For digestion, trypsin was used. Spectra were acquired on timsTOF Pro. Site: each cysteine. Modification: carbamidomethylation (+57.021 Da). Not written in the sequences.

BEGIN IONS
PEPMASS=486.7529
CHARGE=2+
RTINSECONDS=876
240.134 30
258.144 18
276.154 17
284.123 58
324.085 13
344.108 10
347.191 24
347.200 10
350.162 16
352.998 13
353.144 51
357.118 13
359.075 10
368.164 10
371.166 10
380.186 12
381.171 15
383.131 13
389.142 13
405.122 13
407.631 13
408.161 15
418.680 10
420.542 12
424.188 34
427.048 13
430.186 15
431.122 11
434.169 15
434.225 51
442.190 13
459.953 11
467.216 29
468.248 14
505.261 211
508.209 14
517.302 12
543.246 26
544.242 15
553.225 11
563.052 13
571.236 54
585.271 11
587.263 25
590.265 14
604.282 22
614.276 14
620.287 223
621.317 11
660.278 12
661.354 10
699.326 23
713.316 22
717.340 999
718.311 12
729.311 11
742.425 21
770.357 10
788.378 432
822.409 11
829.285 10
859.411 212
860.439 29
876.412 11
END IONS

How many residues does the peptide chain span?
Residues: 10.

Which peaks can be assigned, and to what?
276.154 is y2+; 347.191 is y3+; 434.225 is y4+; 505.261 is y5+; 620.287 is y6+; 717.340 is y7+; 788.378 is y8+; 859.411 is y9+; 468.248 is b5+; 258.144 is y2-H2O+; 699.326 is y7-H2O+; 350.162 is y7-H2O++; 770.357 is y8-H2O+; 240.134 is internal-AAP; 284.123 is internal-APD; 442.190 is internal-PDASA; 571.236 is internal-PDASAE

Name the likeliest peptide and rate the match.
LAAPDASAEK
How sure: firm

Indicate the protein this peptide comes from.
Transport protein (CCNA_00494, A0A0H3C5Z9), residues 23 to 32.

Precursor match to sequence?
A theoretical m/z of 486.7535 puts the error at -1.2 ppm.

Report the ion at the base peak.
mz=717.340; ion=y7+; description=the last 7 residues (PDASAEK), charge 1+

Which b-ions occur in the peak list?
b5.